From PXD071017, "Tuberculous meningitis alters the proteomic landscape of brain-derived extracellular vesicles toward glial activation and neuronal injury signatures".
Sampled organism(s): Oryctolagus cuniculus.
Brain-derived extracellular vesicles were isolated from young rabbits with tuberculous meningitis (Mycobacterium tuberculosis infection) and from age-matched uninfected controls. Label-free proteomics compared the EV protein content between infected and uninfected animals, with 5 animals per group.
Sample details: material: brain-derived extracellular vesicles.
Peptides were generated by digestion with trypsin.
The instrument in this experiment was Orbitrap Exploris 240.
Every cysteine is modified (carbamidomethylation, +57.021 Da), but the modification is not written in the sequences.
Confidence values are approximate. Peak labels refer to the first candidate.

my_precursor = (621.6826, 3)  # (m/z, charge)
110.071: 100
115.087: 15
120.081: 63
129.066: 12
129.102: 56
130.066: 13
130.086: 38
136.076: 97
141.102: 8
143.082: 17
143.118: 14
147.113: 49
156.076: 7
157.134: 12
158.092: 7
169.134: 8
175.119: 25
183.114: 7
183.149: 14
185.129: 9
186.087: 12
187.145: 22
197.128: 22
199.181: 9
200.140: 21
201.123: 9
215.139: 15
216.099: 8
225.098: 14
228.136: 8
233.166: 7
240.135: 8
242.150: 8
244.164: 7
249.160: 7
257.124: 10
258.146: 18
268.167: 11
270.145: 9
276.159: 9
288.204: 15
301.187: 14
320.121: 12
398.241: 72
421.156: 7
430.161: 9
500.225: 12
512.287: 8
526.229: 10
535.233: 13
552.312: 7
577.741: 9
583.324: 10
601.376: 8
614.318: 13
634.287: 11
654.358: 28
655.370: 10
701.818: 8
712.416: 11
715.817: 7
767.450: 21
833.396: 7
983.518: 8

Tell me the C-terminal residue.
Lysine, i.e. K.

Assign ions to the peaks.
mz,ion
129.102,y1-H2O
130.086,y1-NH3
147.113,y1
187.145,a2
197.128,b2-H2O
215.139,b2
242.150,IAG internal
257.124,AGQ internal
268.167,b3-H2O
301.187,y3
398.241,y4
512.287,y5
583.324,y6
614.318,b6
654.358,y7
767.450,y8
983.518,b10

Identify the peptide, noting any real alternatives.
ITAVNDIAGQLLAANPPGK
P(correct): 0.99

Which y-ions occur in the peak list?
y1, y3, y4, y5, y6, y7 and y8.